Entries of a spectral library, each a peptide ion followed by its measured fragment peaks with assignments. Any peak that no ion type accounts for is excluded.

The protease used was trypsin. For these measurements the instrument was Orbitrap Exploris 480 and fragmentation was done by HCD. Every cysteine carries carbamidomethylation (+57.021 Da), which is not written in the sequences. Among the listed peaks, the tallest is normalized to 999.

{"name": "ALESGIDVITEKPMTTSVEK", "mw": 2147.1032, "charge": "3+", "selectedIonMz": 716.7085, "data": [[102.055,95,"E immonium"],[129.102,123,"y1-H2O"],[147.113,88,"y1"],[157.133,999,"a2"],[185.128,573,"b2"],[276.154,45,"y2"],[314.171,126,"b3"],[617.300,47,"y11-NH3++"],[625.816,52,"y11++"],[682.360,76,"y12++"],[731.894,67,"y13++"],[789.408,138,"y14++"],[845.947,43,"y15++"],[874.461,148,"y16++"],[892.442,249,"y8"],[917.976,288,"y17++"],[918.474,399,"y17++ 13C"],[973.489,95,"y18-H2O++"],[982.497,348,"y18++"],[1020.534,99,"y9"],[1149.582,50,"y10"],[1250.629,173,"y11"],[1363.711,95,"y12"]]}
Confidence: confident